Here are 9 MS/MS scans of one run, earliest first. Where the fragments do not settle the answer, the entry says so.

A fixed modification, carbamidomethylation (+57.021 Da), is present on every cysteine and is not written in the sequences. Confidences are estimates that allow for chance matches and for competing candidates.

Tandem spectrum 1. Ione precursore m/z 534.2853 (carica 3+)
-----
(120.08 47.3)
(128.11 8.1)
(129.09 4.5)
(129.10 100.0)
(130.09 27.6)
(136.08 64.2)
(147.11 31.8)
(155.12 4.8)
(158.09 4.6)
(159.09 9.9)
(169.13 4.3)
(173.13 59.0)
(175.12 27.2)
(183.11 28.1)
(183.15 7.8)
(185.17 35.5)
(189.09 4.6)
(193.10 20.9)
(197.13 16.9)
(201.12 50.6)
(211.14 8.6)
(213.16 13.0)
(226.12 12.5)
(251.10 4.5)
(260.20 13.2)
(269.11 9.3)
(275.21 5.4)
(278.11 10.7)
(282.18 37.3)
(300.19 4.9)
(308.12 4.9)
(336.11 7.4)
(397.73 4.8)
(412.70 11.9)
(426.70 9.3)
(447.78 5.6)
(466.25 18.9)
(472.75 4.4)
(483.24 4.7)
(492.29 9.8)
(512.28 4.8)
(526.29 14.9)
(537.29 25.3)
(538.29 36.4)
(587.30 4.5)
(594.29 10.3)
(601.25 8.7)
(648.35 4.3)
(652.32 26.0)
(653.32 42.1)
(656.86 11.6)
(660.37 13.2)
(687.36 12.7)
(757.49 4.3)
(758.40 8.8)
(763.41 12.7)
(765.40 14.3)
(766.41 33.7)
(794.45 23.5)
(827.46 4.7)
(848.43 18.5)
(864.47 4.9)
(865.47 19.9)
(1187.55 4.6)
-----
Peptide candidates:
1. LSIVDYDPGKHDIK with an M+1 precursor - 85%
2. LSVIDYDPGKHDIK with an M+1 precursor - 5%
Two adjacent residues could be the other way round.
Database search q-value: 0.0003
Species: Nematostella vectensis
Observed mass: 1599.834 Da (M+1 peak)
Peaks accounted for (best match): {"y1": 147.11, "y2": 260.20, "y4": 512.28, "y7": 794.45, "y7++": 397.73, "y10++": 594.29, "b2": 201.12, "y1-H2O": 129.10, "y1-NH3": 130.09, "b2-H2O": 183.11, "a2": 173.13, "int(SIV-H2O)": 282.18, "int(SIV)": 300.19, "int(PGKHDI)": 648.35, "immonium Y": 136.08}

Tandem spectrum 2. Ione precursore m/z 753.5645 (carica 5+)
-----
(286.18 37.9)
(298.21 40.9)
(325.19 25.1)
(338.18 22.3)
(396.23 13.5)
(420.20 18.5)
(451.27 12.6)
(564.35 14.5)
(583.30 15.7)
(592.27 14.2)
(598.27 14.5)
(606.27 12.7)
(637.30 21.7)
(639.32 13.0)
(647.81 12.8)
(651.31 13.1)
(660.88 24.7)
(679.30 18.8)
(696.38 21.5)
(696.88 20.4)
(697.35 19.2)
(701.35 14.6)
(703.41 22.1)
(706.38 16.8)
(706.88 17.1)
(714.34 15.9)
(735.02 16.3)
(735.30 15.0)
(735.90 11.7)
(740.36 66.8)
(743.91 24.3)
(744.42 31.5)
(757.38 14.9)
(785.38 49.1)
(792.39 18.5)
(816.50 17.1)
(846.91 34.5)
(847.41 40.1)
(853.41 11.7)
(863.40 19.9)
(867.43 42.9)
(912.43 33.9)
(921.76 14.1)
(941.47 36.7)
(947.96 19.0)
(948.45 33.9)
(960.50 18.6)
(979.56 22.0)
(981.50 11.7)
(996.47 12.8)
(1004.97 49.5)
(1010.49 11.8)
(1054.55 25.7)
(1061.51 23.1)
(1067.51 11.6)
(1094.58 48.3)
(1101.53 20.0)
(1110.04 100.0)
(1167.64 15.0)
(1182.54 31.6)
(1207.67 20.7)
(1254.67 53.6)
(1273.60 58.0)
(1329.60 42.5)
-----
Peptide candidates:
1. TLAMANFHLPGDAGFPLNAMYQKPANKQEADNMR with an M+2 precursor - 85%
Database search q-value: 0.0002
Species: Nematostella vectensis
Observed mass: 3762.786 Da (M+2 peak)
Peaks accounted for: {"y3": 420.20, "y5": 606.27, "y6": 735.30, "y11": 1273.60, "y11++": 637.30, "y12++": 701.35, "y14++": 846.91, "y15++": 912.43, "y16++": 947.96, "y17++": 1004.97, "y18++": 1061.51, "y19++": 1110.04, "y19+++": 740.36, "y25+++": 921.76, "b3": 286.18, "y17-NH3++": 996.47, "y19-NH3++": 1101.53, "b9-H2O": 981.50, "int(PLN)": 325.19, "int(PLNA)": 396.23, "y14++ isotope": 847.41, "y16++ isotope": 948.45}

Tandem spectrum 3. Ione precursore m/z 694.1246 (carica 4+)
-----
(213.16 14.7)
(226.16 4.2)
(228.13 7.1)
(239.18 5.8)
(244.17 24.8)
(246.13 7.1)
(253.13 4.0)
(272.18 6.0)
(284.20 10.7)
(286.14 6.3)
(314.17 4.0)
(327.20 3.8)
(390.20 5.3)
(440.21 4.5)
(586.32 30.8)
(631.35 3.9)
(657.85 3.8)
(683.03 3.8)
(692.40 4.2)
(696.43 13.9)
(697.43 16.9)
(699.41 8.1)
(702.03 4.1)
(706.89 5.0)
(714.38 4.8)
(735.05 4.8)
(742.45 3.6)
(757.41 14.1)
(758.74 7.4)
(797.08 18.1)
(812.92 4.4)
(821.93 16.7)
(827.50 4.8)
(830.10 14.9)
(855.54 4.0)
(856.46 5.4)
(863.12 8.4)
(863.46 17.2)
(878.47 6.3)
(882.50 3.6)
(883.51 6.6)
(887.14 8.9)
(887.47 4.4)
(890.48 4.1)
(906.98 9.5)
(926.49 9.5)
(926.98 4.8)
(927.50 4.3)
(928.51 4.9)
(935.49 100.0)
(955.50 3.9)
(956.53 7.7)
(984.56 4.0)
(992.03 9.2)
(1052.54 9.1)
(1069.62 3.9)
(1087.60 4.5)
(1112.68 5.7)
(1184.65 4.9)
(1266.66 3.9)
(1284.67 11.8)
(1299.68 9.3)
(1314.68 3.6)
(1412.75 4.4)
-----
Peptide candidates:
1. LAVVDAVGHMTHILSQDKLEEQLPK with an M+2 precursor - 99%
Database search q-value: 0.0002
Species: Nematostella vectensis
Observed mass: 2772.469 Da (M+2 peak)
Peaks accounted for: {"y2": 244.17, "y7": 856.46, "y8": 984.56, "y11": 1314.68, "y11++": 657.85, "y12++": 714.38, "y16++": 955.50, "y17+++": 683.03, "y18++": 1052.54, "y18+++": 702.03, "y19+++": 735.05, "y20+++": 758.74, "y21+++": 797.08, "y22+++": 830.10, "y23+++": 863.12, "b3": 284.20, "y2-H2O": 226.16, "int(AVG)": 228.13, "int(VDA)": 286.14, "int(VVD)": 314.17, "y23+++ isotope": 863.46}

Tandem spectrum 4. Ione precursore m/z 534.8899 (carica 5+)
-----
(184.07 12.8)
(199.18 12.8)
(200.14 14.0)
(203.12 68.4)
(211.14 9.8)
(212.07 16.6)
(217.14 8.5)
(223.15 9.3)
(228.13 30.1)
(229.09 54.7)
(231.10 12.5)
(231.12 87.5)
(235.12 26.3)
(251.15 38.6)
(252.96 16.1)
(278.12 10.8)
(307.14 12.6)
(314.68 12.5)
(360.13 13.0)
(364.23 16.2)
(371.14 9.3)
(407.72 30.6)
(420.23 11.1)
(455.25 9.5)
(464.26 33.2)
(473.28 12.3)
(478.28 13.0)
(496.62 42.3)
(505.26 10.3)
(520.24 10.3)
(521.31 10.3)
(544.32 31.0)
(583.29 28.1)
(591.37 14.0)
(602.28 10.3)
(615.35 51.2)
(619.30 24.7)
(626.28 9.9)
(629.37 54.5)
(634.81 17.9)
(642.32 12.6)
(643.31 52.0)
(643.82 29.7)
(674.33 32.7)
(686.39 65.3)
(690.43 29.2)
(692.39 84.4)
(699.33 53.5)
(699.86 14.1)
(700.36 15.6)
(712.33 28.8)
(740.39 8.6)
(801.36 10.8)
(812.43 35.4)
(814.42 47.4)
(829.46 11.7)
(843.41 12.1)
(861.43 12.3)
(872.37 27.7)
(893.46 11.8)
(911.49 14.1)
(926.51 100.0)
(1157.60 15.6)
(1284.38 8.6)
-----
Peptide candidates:
1. VMLPPGHGPITGLINNMPHPFSTLK with an M+2 precursor - 90%
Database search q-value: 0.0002
Species: Nematostella vectensis
Observed mass: 2669.413 Da (M+2 peak)
Peaks accounted for: {"y6": 692.39, "y7": 829.46, "y8": 926.51, "y11++": 643.31, "y12++": 699.86, "b2": 231.12, "b12": 1157.60, "y7-NH3": 812.43, "y8-NH3++": 455.25, "y11-NH3++": 634.81, "b18-H2O++": 911.49, "a2": 203.12, "int(NNM)": 360.13, "y12++ isotope": 700.36}

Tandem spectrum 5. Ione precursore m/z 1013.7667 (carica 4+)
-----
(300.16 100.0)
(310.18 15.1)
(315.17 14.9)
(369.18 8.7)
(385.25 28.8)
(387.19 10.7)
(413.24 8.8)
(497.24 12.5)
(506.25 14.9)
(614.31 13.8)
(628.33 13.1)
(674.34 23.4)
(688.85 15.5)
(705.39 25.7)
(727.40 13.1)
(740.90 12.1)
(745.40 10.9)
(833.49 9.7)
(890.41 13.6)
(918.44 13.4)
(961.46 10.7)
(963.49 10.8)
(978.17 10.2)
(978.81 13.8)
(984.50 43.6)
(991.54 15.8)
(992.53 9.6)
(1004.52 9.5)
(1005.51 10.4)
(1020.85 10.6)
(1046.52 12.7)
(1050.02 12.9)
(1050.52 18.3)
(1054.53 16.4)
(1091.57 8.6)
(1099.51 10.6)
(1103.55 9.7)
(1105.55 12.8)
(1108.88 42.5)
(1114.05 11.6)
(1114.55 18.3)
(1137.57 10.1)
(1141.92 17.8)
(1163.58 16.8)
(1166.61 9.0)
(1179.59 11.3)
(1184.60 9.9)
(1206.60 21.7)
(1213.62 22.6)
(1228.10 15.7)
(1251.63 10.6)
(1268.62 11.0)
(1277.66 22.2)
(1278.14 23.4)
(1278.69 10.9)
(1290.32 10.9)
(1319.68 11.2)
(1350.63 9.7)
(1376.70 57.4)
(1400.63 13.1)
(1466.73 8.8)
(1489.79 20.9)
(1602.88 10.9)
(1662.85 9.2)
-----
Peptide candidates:
1. IADISQVYTQNAEMRPLGCGMILIGIDEEKGPQLYK with an M+1 precursor - 90%
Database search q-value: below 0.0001
Species: Nematostella vectensis
Observed mass: 4051.038 Da (M+1 peak)
Peaks accounted for: {"y2": 310.18, "y6": 705.39, "y7": 833.49, "y9": 1091.57, "y10": 1206.60, "y11": 1319.68, "y12": 1376.70, "y12++": 688.85, "y13": 1489.79, "y13++": 745.40, "y14": 1602.88, "y26++": 1466.73, "y26+++": 978.17, "y27+++": 1020.85, "y28+++": 1054.53, "y29++": 1662.85, "y29+++": 1108.88, "y30+++": 1141.92, "y31+++": 1184.60, "y32+++": 1213.62, "b3": 300.16, "b4": 413.24, "b6": 628.33, "b7": 727.40, "a4": 385.25, "int(SQV)": 315.17, "int(EEK-H2O)": 369.18, "int(EEK)": 387.19}

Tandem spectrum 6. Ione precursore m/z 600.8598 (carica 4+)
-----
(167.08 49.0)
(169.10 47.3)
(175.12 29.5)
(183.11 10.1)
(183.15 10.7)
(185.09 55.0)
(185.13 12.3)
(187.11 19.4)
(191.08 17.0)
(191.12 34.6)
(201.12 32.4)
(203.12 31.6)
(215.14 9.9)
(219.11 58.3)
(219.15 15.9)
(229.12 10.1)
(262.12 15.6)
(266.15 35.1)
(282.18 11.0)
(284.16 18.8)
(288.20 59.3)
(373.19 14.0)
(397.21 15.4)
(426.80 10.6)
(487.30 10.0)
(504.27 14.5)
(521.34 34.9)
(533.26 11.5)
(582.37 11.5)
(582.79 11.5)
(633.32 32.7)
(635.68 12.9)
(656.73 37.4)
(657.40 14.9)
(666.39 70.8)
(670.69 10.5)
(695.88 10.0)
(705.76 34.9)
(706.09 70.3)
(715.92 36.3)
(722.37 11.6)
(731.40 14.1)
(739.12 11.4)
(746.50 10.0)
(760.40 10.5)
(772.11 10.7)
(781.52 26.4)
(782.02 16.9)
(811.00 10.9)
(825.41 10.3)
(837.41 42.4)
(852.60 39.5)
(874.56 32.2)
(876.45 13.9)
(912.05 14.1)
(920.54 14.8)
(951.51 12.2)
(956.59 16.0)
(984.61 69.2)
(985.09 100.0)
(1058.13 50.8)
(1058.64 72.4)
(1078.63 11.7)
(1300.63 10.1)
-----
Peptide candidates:
1. PSVFGYWAIRGLAQPIRLLLK with an M+2 precursor - 85%
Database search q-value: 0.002
Species: Nematostella vectensis
Observed mass: 2399.410 Da (M+2 peak)
Peaks accounted for: {"y7": 852.60, "y7++": 426.80, "y14++": 781.52, "y15++": 874.56, "y17++": 984.61, "y17+++": 656.73, "y18++": 1058.13, "y18+++": 705.76, "b2": 185.09, "b3": 284.16, "b7": 837.41, "b2-H2O": 167.08, "b3-H2O": 266.15, "y18+++ isotope": 706.09, "y18++ isotope": 1058.64}

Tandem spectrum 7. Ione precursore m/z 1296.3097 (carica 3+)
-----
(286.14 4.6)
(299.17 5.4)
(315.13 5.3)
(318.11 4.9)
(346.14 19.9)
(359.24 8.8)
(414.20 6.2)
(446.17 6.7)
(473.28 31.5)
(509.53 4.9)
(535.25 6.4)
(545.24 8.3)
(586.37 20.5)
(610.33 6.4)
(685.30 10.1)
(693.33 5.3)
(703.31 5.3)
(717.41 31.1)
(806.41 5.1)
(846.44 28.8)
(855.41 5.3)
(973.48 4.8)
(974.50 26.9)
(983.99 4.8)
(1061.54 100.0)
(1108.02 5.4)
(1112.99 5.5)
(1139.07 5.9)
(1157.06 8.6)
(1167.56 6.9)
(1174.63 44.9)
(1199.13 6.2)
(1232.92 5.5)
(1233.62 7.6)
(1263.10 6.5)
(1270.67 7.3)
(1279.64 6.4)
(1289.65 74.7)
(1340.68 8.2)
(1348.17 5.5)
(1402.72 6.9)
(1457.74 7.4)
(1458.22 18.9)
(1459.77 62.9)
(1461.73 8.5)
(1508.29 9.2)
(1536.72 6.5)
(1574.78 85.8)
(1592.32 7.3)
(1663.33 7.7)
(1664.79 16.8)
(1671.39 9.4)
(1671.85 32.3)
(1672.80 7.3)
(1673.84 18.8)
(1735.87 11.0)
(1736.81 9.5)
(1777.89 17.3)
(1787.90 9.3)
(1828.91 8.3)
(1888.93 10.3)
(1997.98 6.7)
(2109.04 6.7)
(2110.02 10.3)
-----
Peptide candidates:
1. VMDAGAGTGIVGEHLQQLGYTNVDGLDISQEMLNIAR with an M+1 precursor - 90%
2. VMDAGAGTGIVGEHLQQLGYTN[Deamidated]VDGLDISQEMLNIAR - 5%
The 1 Da shift has two readings: isotope or deamidation.
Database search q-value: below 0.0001
Species: Nematostella vectensis
Observed mass: 3885.907 Da (M+1 peak)
Peaks accounted for (best match): {"y3": 359.24, "y4": 473.28, "y5": 586.37, "y6": 717.41, "y7": 846.44, "y8": 974.50, "y9": 1061.54, "y10": 1174.63, "y11": 1289.65, "y12": 1402.72, "y13": 1459.77, "y14": 1574.78, "y15": 1673.84, "y16": 1787.90, "y17": 1888.93, "y19": 2109.04, "y26++": 1457.74, "y29++": 1592.32, "b3": 346.14, "b6": 545.24, "b8": 703.31, "b16": 1536.72, "b17": 1664.79, "b18": 1777.89, "b20": 1997.98, "b8-H2O": 685.30, "b10-H2O": 855.41, "int(VGE)": 286.14, "int(QLG)": 299.17, "int(DAGA)": 315.13, "int(MDA)": 318.11}

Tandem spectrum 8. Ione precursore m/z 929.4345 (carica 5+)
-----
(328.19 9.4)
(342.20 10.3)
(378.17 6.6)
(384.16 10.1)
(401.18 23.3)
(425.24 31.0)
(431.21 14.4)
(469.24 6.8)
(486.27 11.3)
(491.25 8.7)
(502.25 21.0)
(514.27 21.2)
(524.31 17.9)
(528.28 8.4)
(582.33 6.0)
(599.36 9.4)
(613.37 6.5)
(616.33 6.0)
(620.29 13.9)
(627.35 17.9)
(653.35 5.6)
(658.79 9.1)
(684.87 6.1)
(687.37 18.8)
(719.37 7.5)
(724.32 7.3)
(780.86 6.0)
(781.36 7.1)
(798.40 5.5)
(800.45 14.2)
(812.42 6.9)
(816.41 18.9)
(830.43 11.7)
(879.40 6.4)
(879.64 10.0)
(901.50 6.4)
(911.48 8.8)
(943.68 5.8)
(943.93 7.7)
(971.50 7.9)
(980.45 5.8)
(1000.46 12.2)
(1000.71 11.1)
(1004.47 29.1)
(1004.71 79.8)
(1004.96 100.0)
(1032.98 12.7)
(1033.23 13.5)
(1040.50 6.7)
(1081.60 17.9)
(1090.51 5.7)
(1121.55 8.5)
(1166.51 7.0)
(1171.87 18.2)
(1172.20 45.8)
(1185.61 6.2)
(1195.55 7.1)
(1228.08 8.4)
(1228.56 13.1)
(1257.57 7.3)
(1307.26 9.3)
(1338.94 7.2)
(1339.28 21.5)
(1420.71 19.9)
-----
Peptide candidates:
1. WVDLLPFWAPHVDDHNMIFN[Deamidated]DAHMLMCTLGAKDEEMTLK with an M+1 precursor - 30%
2. WVDLLPFWAPHVDDHN[Deamidated]MIFNDAHMLMCTLGAKDEEMTLK with an M+1 precursor - 15%
3. WVDLLPFWAPHVDDHNMIFNDAHMLMCTLGAKDEEMTLK with an M+2 precursor - 15%
The 1 Da shift has two readings: isotope or deamidation.
Observed mass: 4642.136 Da (M+1 peak)
Peaks accounted for (best match): {"y10": 1121.55, "y17++": 1004.47, "y21++": 1228.56, "y30+++": 1172.20, "y34+++": 1339.28, "b3": 401.18, "b4": 514.27, "b5": 627.35, "a4": 486.27, "a5": 599.36, "y17++ isotope": 1004.96}

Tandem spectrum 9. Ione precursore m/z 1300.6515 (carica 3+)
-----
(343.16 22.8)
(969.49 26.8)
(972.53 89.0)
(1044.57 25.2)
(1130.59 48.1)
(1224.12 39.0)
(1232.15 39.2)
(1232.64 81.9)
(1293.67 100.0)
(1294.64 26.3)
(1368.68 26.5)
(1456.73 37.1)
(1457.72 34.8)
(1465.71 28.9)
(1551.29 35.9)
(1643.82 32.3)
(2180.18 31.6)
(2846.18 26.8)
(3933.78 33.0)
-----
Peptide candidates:
1. AIGGDLSNAAVNALNEAEKAEQYLYYSAGPDIATTVAK with an M+1 precursor - 60%
Observed mass: 3898.933 Da (M+1 peak)
Peaks accounted for: {"y10": 972.53, "y12": 1130.59, "y13": 1293.67, "y14": 1456.73, "y27++": 1465.71, "b11": 969.49, "precursor-NH3+++": 1294.64, "int(IGGD)": 343.16}

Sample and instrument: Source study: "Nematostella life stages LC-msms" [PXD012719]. This one is from Nematostella vectensis. Protein cleavage by trypsin. MS2 spectra: HCD, acquired on Q Exactive.